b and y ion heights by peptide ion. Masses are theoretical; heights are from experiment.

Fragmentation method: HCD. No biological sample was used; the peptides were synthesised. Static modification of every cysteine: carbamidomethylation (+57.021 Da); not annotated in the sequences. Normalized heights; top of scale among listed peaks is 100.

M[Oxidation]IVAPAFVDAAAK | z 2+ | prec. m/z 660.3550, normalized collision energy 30
- 360.195(100) (b3)
- 889.478(93) (y9)
- 261.127(75) (b2)
- 960.515(58) (y10)
- 1059.583(52) (y11)
- 431.232(17) (b4)
- 147.113(14) (y1)
- 445.243(14) (y9^2)
- 475.251(12) (y5)
- 361.198(10) (y7^2)
- 721.388(8) (y7)
- 574.320(7) (y6)
- 792.425(6) (y8)
- 218.150(4) (y2)
- 480.761(4) (y10^2)
- 1172.667(4) (y12)
- 289.187(3) (y3)
- 746.391(1) (b7)

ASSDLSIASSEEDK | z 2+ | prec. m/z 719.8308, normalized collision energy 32
- 965.442(100) (y9)
- 765.326(92) (y7)
- 878.410(46) (y8)
- 694.289(45) (y6)
- 361.135(24) (b4)
- 607.257(21) (y5)
- 159.076(20) (b2)
- 1078.526(20) (y10)
- 262.140(13) (y2)
- 391.182(12) (y3)
- 1280.585(12) (y12)
- 1193.553(11) (y11)
- 474.219(8) (b5)
- 520.225(8) (y4)
- 561.251(6) (b6)
- 147.113(4) (y1)
- 246.108(2) (b3)
- 674.336(1) (b7)

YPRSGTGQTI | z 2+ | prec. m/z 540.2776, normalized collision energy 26
- 847.406(100) (b8)
- 233.150(67) (y2)
- 474.730(23) (b9^2)
- 424.206(17) (b8^2)
- 948.453(16) (b9)
- 132.102(12) (y1)
- 719.347(12) (b7)
- 458.746(10) (y9^2)
- 819.432(10) (y8)
- 662.326(9) (b6)
- 916.485(7) (y9)
- 417.224(3) (b3)
- 663.331(3) (y7)
- 261.123(2) (b2)
- 361.208(2) (y3)
- 418.230(2) (y4)
- 561.278(2) (b5)

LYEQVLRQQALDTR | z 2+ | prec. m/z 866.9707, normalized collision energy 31
- 276.167(100) (y2)
- 1457.775(38) (b12)
- 664.376(9) (y11^2)
- 175.119(6) (y1)

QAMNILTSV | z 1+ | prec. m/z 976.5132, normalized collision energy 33
- 445.186(100) (b4)
- 200.103(55) (b2)
- 331.143(55) (b3)
- 558.270(45) (b5)
- 205.118(13) (y2)
- 671.354(13) (b6)

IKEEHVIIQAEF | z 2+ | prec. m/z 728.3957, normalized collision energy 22
- 645.856(100) (b11^2)
- 581.335(31) (b10^2)
- 962.567(20) (b8)
- 849.483(15) (b7)
- 545.816(14) (b9^2)
- 1090.625(13) (b9)
- 494.225(12) (y4)
- 736.399(12) (b6)
- 1161.663(11) (b10)
- 366.166(9) (y3)
- 607.309(8) (y5)
- 720.393(8) (y6)
- 637.330(7) (b5)
- 166.086(6) (y1)
- 295.129(6) (y2)
- 242.186(3) (b2)
- 1214.605(3) (y10)
- 500.271(2) (b4)
- 671.854(2) (y11^2)
- 1290.705(2) (b11)
- 371.229(1) (b3)
- 956.520(1) (y8)

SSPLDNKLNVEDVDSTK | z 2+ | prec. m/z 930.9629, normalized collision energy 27
- 843.931(100) (y15^2)
- 1006.469(19) (y9)
- 1119.553(19) (y10)
- 335.193(16) (y3)
- 549.288(13) (y5)
- 450.219(11) (y4)
- 793.357(11) (y7)
- 855.457(11) (b8)
- 681.349(10) (y12^2)
- 1361.691(10) (y12)
- 664.315(9) (y6)
- 738.862(7) (y13^2)
- 892.426(7) (y8)
- 1312.638(7) (b12)
- 1247.648(6) (y11)
- 1526.733(6) (b14)
- 248.160(5) (y2)
- 500.235(5) (b5)
- 742.373(5) (b7)
- 1068.568(5) (b10)
- 1476.718(5) (y13)
- 887.447(4) (y16^2)
- 147.113(3) (y1)
- 614.278(3) (b6)
- 969.500(3) (b9)
- 1197.611(3) (b11)
- 385.208(2) (b4)
- 795.404(1) (y14^2)